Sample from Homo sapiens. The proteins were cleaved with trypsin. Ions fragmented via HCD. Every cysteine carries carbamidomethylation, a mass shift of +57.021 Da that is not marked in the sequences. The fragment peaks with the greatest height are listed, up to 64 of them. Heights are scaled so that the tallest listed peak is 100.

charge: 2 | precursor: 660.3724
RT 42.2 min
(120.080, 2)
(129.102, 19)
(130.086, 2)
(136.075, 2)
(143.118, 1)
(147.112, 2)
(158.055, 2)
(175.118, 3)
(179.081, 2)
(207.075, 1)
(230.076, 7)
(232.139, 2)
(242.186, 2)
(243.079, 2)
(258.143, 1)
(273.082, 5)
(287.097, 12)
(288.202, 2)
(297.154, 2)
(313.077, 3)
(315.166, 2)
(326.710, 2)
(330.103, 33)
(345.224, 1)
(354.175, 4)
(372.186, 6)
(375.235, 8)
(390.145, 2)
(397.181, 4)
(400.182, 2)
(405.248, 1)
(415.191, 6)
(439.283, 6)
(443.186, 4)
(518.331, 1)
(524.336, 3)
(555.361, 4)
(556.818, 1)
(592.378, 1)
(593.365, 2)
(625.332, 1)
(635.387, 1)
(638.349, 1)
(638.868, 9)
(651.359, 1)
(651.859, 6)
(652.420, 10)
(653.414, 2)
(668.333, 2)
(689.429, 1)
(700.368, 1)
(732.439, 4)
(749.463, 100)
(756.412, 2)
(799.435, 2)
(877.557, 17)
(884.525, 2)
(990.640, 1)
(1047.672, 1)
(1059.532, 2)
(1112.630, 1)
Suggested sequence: [Carbamyl]-GGDGIKPPPIIGR [0.99]
Bonds covered: 10 of 12 | Protein: Obg-like ATPase 1 (OLA1, Q9NTK5) | Organism: Homo sapiens | Neutral mass: 1318.730 Da | Order not shown by the fragments: G1-G2, P9-I10
Labelled peaks: 158.055 [b2], 175.118 [y1], 230.076 [int(GDG)], 232.139 [y2], 242.186 [int(IK)], 273.082 [b3], 326.710 [y6 2+], 330.103 [b4], 345.224 [y3], 375.235 [y7 2+], 405.248 [int(PPPI)], 415.191 [a5], 439.283 [y8 2+], 443.186 [b5], 518.331 [int(PPPII)], 524.336 [y10 2+], 555.361 [y5], 635.387 [y6-NH3], 651.859 [prec-NH3 2+], 668.333 [b7], 732.439 [y7-NH3], 749.463 [y7], 877.557 [y8], 990.640 [y9], 1047.672 [y10]